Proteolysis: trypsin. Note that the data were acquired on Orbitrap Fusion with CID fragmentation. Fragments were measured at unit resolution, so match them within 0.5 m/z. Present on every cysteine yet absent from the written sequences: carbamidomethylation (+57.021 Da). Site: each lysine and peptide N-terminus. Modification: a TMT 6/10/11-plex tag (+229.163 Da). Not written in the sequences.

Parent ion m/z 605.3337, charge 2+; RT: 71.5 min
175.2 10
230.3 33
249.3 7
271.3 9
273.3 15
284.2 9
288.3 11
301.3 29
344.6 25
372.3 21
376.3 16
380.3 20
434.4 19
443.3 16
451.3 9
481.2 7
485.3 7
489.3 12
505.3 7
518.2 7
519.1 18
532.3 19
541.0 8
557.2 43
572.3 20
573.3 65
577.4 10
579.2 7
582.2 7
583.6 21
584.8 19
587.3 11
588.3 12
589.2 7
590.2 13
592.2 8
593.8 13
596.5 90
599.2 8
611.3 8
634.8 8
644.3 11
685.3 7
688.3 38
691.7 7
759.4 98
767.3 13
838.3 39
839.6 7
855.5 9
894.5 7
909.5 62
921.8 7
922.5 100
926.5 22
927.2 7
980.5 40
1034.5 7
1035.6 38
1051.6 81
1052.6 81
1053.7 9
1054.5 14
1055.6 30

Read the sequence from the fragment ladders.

The precursor at m/z 605.3337 with charge 2+ has a neutral mass of 1208.653 Da.

y ladder as read from the C-terminus, with water plus a proton (19.018) as the base:
y1 175.2: +156.2 = R
y2 288.3: +113.1 = L/I
y3 451.3: +163.0 = Y
y 767.3: +316.0 = tentatively C(+57.02) + R, order unknown
y 838.3: +71.0 = A
y 909.5: +71.2 = A
The gap from the last y ion to the whole peptide (MH+) is 300.2, which corresponds to A with the terminal +229.16

b series from the N-terminal end, starting value H+ (1.007):
b1 301.3: +300.3 = A with the terminal +229.16
b2 372.3: +71.0 = A
b3 443.3: +71.0 = A
b4 557.2: +113.9 = N
b5 688.3: +131.1 = M
b6 759.4: +71.1 = A
b7 922.5: +163.1 = Y
b8 1035.6: +113.1 = L/I
Whole peptide (MH+, less water) minus the last b ion: 156.0 = R

The assignment is AAANMAYLR, and calculation gives its mass as 1208.654 Da. The steps do not tell L from I, so the letters chosen there are not shown by the ladders.

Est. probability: 99%
Peaks accounted for: {"175.2": "y1", "288.3": "y2", "451.3": "y3", "767.3": "y6", "838.3": "y7", "909.5": "y8", "301.3": "b1", "372.3": "b2", "443.3": "b3", "557.2": "b4", "688.3": "b5", "759.4": "b6", "922.5": "b7", "1035.6": "b8", "271.3": "y2-NH3", "505.3": "y4-NH3", "273.3": "a1", "894.5": "a7", "596.5": "prec-H2O(2+)"}